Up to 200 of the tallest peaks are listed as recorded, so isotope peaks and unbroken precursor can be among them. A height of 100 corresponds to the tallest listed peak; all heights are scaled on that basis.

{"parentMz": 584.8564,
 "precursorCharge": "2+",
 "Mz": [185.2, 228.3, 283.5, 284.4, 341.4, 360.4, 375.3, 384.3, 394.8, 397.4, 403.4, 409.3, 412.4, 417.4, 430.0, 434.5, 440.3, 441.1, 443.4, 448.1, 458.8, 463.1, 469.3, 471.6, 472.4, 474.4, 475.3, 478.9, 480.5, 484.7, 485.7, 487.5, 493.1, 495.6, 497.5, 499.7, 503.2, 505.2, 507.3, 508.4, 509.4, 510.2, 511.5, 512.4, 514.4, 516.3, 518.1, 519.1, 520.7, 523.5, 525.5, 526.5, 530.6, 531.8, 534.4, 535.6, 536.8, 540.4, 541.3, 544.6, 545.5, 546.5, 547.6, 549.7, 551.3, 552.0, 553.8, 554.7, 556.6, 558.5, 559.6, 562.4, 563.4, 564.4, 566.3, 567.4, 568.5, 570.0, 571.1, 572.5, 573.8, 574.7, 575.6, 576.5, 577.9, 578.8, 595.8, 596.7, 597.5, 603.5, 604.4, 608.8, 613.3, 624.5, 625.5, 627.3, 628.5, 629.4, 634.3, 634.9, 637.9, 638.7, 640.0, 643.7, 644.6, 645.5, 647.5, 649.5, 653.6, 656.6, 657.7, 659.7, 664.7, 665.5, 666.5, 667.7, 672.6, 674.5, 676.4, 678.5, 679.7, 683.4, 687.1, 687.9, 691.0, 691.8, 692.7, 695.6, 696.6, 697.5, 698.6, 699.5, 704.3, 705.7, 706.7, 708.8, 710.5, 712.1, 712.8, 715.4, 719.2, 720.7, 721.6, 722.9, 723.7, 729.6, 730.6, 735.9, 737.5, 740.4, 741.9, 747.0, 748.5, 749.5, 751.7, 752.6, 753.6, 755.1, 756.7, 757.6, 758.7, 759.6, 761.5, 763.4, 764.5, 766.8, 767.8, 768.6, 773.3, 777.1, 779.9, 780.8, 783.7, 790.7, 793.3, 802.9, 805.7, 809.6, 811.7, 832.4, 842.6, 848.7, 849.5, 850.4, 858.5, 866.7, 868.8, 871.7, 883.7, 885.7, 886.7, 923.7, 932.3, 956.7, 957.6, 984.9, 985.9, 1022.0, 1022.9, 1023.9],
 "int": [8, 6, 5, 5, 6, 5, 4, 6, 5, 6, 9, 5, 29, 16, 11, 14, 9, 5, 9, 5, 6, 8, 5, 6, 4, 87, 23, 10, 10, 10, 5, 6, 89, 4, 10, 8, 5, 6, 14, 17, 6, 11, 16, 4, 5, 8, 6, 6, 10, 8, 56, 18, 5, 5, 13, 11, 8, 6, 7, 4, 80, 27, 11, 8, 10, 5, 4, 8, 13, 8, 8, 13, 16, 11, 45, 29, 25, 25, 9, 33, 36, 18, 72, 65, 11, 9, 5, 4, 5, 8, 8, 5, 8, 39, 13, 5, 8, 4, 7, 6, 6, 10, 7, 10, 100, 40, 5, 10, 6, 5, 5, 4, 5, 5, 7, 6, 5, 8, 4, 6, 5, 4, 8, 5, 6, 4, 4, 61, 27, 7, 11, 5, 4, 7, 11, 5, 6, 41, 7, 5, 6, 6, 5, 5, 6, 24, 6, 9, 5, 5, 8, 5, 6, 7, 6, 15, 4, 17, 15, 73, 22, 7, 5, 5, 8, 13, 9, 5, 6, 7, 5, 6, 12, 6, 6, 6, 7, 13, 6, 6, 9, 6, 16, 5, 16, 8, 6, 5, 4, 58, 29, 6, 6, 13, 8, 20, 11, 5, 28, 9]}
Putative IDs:
1. LAVQLVAGGGGVK, probability 0.99
Error: +0.6 ppm
Explained intensity: 39%
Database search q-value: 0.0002
Residues the ladder does not order: L1-A2, V12-K13
Peak labels:
b2 185.2
b3 284.4
y4 360.4
b4 412.4
y5 417.4
y10(2+) 443.4
y6 474.4
y6 iso1 475.3
y11(2+) 493.1
a5 497.5
b5-17 508.4
b5-17 iso1 509.4
b5 525.5
b5 iso1 526.5
y7 545.5
y7 iso1 546.5
b6 624.5
b6 iso1 625.5
y8 644.6
y8 iso1 645.5
b7-17 678.5
b7 695.6
b7 iso1 696.6
b8 752.6
b8 iso1 753.6
y9 757.6
y9 iso1 758.7
b9 809.6
b10 866.7
y10 885.7
y10 iso1 886.7
b11 923.7

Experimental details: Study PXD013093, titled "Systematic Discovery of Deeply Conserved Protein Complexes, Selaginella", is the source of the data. Material from Selaginella moellendorffii was analysed. Conditions of this sample: run type: fraction series; material: green tissue; extract: native protein extract, size exclusion chromatography; fraction: SEC fraction 06. Proteolysis was carried out with trypsin. Source instrument: Orbitrap Fusion Lumos. Low-resolution MS/MS; allow 0.5 m/z on fragment masses.